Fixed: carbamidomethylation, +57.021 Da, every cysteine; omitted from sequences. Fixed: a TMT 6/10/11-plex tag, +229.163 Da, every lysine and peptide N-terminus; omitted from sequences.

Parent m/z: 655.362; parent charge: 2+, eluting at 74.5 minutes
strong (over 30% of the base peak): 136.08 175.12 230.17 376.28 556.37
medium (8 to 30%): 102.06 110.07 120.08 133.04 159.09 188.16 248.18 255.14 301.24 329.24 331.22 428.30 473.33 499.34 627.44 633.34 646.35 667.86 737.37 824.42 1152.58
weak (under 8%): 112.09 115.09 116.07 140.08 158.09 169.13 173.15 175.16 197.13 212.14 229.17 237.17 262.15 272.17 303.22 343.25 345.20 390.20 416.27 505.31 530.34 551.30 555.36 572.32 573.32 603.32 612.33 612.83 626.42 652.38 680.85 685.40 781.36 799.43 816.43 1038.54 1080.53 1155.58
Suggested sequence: TYGWSLTPR (prob. 99%)
Formula: C58[13C]4H93N14[15N]O16
Calculated mass: 1308.7029 Da
Share of listed intensity explained: 37%
Bond coverage: 7 of 8
Species: Felis catus
Stretches of unproven order: L6-T7
Assigned peaks:
112.09	Imm-R-NH3
136.08	Imm-Y
158.09	y1-NH3
159.09	Imm-W
175.12	y1
230.17	intact tag
255.14	y2-NH3
272.17	y2
303.22	a1
331.22	b1
551.30	b3
573.32	y5
646.35	precursor-H2O 2+
737.37	b4
816.43	y7
824.42	b5
1038.54	b7

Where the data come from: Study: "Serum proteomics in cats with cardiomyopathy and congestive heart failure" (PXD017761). This one is from Felis catus. Experimental condition: material: serum. Digestion: trypsin. What were the spectra measured on? Q Exactive.